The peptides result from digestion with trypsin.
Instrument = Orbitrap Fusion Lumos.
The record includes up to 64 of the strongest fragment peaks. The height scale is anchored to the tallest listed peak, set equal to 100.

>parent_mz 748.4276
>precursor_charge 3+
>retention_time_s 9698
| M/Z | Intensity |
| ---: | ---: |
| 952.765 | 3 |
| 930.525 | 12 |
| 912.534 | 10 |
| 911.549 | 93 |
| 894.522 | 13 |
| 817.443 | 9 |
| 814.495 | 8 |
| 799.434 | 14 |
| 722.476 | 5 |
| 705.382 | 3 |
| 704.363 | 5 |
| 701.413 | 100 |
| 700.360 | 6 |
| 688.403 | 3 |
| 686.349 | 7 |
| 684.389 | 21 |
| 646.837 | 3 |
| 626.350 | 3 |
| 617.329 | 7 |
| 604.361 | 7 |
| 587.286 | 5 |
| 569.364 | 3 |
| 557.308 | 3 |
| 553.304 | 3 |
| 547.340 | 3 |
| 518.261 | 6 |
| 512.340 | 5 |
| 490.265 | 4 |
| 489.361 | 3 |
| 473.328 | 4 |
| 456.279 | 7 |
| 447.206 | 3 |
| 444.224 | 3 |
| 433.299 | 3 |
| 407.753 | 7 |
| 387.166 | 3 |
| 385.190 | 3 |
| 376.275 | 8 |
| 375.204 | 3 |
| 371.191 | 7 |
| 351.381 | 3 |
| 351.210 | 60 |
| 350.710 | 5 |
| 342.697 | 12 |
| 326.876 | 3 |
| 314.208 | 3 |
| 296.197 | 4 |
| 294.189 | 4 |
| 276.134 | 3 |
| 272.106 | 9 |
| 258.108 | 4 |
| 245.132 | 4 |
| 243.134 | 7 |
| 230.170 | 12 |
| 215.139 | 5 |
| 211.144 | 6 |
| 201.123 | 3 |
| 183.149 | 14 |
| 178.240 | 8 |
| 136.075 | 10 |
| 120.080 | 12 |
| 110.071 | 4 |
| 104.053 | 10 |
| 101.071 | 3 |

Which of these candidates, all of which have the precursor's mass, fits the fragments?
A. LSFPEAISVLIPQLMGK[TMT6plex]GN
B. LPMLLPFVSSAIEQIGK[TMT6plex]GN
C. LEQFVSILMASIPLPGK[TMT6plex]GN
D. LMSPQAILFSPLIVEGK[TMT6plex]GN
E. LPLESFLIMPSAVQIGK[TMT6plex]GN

C fits best. A count of matched b and y ions gives 3 for A, 4 for B, 15 for C, 3 for D and 3 for E.

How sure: 99%
Assigned peaks: imm Q at 101.071, imm M at 104.053, imm F at 120.080, internal IP-CO at 183.149, internal SI at 201.123, internal IP at 211.144, a2 at 215.139, whole tag at 230.170, b2 at 243.134, internal LM at 245.132, internal EQ at 258.108, internal QF at 276.134, internal SIL-H2O at 296.197, internal SIL at 314.208, y5-NH3^2+ at 342.697, y5^2+ at 351.210, b3 at 371.191, internal QFV at 375.204, y6^2+ at 407.753, y7^2+ at 456.279, a4 at 490.265, internal PGK[TMT6plex] at 512.340, b4 at 518.261, y3 at 547.340, internal PGK[TMT6plex]G at 569.364, y4 at 604.361, b5 at 617.329, y5-NH3 at 684.389, b6-H2O at 686.349, y5 at 701.413, b6 at 704.363, internal PLPGK[TMT6plex] at 722.476, b7-H2O at 799.434, y6 at 814.495, b7 at 817.443, y7-NH3 at 894.522, y7 at 911.549, b8 at 930.525